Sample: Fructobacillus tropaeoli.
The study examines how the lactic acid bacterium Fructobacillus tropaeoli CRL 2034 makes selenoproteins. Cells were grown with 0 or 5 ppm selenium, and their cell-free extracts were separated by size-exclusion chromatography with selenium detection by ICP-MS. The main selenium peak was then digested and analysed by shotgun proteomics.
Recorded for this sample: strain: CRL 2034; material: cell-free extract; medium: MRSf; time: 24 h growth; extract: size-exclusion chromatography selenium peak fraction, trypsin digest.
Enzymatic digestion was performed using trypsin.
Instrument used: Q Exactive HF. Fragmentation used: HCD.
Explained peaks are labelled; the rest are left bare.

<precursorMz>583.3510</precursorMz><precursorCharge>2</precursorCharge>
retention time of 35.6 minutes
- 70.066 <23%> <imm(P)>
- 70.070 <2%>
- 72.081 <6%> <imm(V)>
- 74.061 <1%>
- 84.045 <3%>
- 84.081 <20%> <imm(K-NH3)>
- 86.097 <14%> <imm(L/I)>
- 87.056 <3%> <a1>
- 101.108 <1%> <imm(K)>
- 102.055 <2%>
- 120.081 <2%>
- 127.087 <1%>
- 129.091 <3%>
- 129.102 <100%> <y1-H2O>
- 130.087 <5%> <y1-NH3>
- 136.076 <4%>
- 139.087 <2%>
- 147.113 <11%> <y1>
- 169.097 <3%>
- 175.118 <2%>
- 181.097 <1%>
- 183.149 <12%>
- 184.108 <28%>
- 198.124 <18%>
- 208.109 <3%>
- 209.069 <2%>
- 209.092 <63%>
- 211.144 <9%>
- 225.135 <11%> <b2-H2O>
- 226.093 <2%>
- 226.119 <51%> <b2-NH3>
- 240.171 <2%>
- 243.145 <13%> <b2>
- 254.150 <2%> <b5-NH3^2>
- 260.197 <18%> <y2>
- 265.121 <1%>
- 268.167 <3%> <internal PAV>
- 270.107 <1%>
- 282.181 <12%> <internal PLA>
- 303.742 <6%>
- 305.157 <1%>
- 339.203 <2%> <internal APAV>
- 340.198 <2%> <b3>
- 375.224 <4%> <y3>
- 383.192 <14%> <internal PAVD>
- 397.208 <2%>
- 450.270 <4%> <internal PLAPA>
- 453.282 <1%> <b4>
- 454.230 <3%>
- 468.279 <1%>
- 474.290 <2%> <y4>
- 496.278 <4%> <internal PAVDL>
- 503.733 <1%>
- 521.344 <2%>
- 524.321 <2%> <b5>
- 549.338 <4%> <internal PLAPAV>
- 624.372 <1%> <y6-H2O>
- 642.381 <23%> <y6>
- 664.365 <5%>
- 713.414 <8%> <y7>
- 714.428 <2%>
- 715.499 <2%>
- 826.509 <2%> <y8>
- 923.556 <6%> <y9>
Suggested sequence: NKPLAPAVDLK (secure)
PTMs: none | Theoretical neutral mass: 1164.6867 Da | Error: +0.7 ppm | Intensity explained: 66% | Bonds covered: 8 of 10 | Source protein: ATP-dependent zinc metalloprotease FtsH (ftsH, A0ABN9YVI6) | Residues the ladder does not order: N1-K2, P6-A7